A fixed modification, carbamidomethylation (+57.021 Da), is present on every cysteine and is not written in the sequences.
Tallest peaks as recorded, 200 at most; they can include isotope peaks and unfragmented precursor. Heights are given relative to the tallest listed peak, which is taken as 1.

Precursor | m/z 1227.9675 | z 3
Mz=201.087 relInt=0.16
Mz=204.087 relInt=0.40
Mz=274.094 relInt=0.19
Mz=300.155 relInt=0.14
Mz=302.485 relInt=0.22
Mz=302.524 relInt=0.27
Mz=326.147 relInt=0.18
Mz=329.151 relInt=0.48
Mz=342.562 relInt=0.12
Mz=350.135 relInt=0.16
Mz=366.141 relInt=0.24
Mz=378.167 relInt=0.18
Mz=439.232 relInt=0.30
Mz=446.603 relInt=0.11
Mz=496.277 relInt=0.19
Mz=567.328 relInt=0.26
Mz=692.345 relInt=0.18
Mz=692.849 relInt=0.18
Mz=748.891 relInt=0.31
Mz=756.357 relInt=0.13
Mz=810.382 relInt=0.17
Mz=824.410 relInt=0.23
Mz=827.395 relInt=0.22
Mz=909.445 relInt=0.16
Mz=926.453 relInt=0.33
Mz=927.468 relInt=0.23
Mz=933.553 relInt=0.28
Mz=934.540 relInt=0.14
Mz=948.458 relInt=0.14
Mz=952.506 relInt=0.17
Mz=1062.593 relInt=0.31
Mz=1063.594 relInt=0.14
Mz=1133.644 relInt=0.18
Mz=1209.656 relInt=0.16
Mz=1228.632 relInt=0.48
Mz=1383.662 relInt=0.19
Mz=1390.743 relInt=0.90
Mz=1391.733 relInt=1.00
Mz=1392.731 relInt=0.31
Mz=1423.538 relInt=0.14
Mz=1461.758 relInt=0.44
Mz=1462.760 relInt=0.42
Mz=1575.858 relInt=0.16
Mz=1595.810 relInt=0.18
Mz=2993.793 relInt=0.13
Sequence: AIAANEADAVTLDAGLVYDAYLAPNNLKPVVAEFY, high
Modified residues: none
Molecular formula: C169H257N39O53
Calculated monoisotopic mass: 3680.8614 Da
Share of listed intensity explained: 36%
Cleavages seen: 10 of 34
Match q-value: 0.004
Protein match: Serotransferrin (TF, P02787)
Residues: 70-104
Species: Homo sapiens
Stretches of unproven order: A1-D8, T11-G15, L16-V17, Y18-L22, P24-L27, P29-E33, F34-Y35
Fragment annotation:
300.155	LDA internal
329.151	y2
496.277	PVVAE internal
756.357	b8
824.410	y7
827.395	b9
909.445	b10-17
926.453	b10
952.506	y8
1383.662	b15
1390.743	y12
1461.758	y13
1462.760	y13 13C
1595.810	b17

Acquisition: The sample comes from Homo sapiens. Sample details: method: label-free LC-MS/MS, Q Exactive HF-X. Enzymatic digestion was performed using trypsin. Fragmentation method: HCD.